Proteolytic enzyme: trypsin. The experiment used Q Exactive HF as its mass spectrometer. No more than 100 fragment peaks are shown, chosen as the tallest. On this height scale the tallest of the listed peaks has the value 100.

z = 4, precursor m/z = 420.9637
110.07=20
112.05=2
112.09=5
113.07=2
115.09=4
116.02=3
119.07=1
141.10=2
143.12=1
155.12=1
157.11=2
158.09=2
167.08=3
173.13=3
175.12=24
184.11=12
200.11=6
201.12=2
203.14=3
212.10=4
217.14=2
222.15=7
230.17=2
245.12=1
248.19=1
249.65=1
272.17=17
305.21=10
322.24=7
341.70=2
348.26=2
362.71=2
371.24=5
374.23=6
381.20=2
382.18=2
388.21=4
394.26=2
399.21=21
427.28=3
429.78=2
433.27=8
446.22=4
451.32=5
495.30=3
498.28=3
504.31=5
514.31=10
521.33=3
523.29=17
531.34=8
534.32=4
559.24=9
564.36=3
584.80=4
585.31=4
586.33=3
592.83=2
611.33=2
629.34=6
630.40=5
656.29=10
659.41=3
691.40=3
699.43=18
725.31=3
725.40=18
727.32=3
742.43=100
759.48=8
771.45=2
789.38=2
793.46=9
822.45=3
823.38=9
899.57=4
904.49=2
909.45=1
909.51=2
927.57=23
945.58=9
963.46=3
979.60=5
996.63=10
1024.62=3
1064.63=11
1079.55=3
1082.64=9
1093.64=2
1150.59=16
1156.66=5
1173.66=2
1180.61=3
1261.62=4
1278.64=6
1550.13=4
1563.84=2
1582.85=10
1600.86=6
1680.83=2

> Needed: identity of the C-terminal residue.
Arginine, R.

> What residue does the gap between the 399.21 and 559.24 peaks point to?
The gap amounts to 160.03; the matching residue is cysteine (C) with carbamidomethylation at residue mass 160.03.

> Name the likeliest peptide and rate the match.
[+304.2071]-QAVRVS[+79.9663]PC[+57.0215]HSR
Assignment confidence: 0.99

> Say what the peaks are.
- Imm-H, 110.07
- Imm-R-17, 112.09
- y1-18, 157.11
- y1-17, 158.09
- y1, 175.12
- y3^2+, 200.11
- y2-17, 245.12
- tag ion, 305.21
- b4-18^2+, 371.24
- y3-18, 381.20
- y3-17, 382.18
- y3, 399.21
- b5^2+, 429.78
- b1, 433.27
- b2, 504.31
- y4, 559.24
- b8-98^2+, 592.83
- y5, 656.29
- y6-98, 725.31
- b4, 759.48
- b6-98, 927.57
- b7-98, 1024.62
- y9-98, 1079.55
- y10-98, 1150.59
- precursor, 1680.83

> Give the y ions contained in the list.
y1, y3, y4 and y5.

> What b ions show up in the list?
b1, b2, b4 and b5.

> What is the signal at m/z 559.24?
m/z 559.24, ion y4, the last 4 residues (CHSR), charge 1+.